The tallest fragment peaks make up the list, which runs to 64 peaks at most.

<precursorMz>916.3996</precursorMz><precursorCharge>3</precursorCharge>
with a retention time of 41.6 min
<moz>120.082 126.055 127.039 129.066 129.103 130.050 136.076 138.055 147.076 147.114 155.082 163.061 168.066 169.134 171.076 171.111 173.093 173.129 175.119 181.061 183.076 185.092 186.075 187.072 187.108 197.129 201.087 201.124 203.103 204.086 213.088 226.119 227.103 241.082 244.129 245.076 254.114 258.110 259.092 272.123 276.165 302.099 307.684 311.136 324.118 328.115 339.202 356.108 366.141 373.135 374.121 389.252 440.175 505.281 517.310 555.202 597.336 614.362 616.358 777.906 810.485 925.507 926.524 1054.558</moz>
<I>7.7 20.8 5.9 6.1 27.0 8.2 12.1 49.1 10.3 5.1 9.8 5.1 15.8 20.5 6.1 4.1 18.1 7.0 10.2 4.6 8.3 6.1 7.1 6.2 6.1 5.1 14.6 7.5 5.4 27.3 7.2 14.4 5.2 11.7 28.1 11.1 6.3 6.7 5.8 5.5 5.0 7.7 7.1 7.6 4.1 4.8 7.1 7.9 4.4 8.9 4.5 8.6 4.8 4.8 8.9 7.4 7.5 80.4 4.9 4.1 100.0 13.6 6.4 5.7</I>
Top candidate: EAAGEDVKM[Oxidation]EDEDEEEDPVPQLTR
How sure: probable
Theoretical neutral mass: 2746.1763 Da | Observed mass: 2746.177 Da
Ions assigned:
mz,ion
810.49,y7
614.36,y5
244.13,a3
169.13,int. PV-CO
173.09,a2
201.09,b2
226.12,int. PQ
925.51,y8
241.08,int. EE-H2O
245.08,int. ED
175.12,y1
373.14,int. AGED
517.31,y4
389.25,y3
183.08,b2-H2O
356.11,int. EDE-H2O
302.10,int. GED
311.14,b4-H2O
597.34,y5-NH3
555.20,b6-H2O
213.09,int. DP
339.20,int. PQL
307.68,y5++
258.11,int. AGE
254.11,b3-H2O
187.07,int. GE
185.09,int. DP-CO
129.07,int. AG
259.09,int. EE
1054.56,y9
272.12,b3
197.13,int. PV
276.17,y2
440.18,b5-H2O
374.12,int. EDE

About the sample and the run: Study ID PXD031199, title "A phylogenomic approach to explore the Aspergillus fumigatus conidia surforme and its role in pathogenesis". Sample conditions: material: conidial surface peptides (trypsin shaving); medium: potato dextrose agar. Protein cleavage by trypsin. Data were collected on Q Exactive HF.